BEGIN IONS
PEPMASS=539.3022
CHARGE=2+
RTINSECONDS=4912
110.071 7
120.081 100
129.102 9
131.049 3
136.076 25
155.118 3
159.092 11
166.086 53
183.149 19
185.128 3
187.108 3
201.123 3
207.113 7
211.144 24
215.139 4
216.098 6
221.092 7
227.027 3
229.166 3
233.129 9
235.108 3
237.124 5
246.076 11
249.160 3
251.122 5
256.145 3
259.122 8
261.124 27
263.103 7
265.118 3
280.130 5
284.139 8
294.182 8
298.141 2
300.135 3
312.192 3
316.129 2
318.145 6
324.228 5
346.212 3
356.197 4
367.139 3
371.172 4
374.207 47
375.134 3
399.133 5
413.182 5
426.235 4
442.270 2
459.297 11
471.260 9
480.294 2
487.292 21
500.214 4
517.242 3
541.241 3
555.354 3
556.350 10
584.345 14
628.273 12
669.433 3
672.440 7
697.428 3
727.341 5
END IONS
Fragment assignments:
166.086: y1
280.130: y2
211.144: b2
374.207: b3
487.292: b4
584.345: b5
697.428: b6
263.103: y2-NH3
356.197: b3-H2O
183.149: a2
346.212: a3
459.297: a4
556.350: a5
669.433: a6
215.139: IT internal
216.098: TN internal
233.129: PY-CO internal
261.124: PY internal
294.182: PIT-H2O internal
312.192: PIT internal
324.228: LPI internal
426.235: PITN internal
471.260: PYLP internal
120.081: Imm-F
136.076: Imm-Y
ID: IPYLPITNF
How sure: 99%
Error: -0.7 ppm
Explained intensity: 69%
Cleavages seen: 7 of 8
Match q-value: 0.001
Residues whose order the peaks leave open: I1-P2

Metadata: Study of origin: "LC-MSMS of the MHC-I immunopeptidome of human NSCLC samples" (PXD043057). In terms of species, the sample is from Homo sapiens. Experimental condition: material: lung tumor tissue; clinical group: non-small cell lung carcinoma; extract: MHC class I immunoprecipitation (W6/32), eluted peptides. No protease was added before measurement. The mass spectrometer was orbitrap.